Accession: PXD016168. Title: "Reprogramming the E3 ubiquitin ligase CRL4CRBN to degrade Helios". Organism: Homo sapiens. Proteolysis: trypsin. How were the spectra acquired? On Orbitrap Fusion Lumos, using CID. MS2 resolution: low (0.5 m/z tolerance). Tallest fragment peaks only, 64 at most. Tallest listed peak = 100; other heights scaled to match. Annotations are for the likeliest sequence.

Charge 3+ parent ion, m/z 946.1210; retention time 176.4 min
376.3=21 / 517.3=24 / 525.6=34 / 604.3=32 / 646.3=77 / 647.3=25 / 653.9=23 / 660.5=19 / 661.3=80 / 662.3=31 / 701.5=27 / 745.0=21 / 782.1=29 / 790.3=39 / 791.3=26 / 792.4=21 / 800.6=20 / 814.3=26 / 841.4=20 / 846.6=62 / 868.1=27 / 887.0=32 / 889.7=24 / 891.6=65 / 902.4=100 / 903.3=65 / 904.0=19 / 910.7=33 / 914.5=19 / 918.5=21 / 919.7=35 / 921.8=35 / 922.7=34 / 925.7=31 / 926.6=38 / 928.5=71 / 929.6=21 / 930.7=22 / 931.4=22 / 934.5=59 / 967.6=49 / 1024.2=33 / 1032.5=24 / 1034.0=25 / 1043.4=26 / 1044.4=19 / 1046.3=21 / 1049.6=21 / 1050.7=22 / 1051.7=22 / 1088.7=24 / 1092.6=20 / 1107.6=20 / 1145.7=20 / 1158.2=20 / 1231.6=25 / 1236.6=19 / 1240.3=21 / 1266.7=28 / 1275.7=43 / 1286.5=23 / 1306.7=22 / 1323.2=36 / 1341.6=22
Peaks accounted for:
517.3 → y4
604.3 → y5
646.3 → b4
647.3 → b4 iso1
661.3 → y6
662.3 → y6 iso1
782.1 → b11^2+
790.3 → y7
846.6 → b12^2+
967.6 → b14^2+
1024.2 → b15^2+
1032.5 → y9
1043.4 → b7
1044.4 → b7 iso1
1088.7 → b16^2+
1145.7 → y10
1286.5 → b9
First choice: (tmt)-DTAEPNWNEEFEIELEGSQTLR
Probability correct: 0.90
Could also be: n/a
Precursor mass error: +0.3 ppm
Cleavages seen: 11 of 21
Residues the ladder does not order: D1-E4, P5-W7, N8-E9, E10-F11, Q19-R22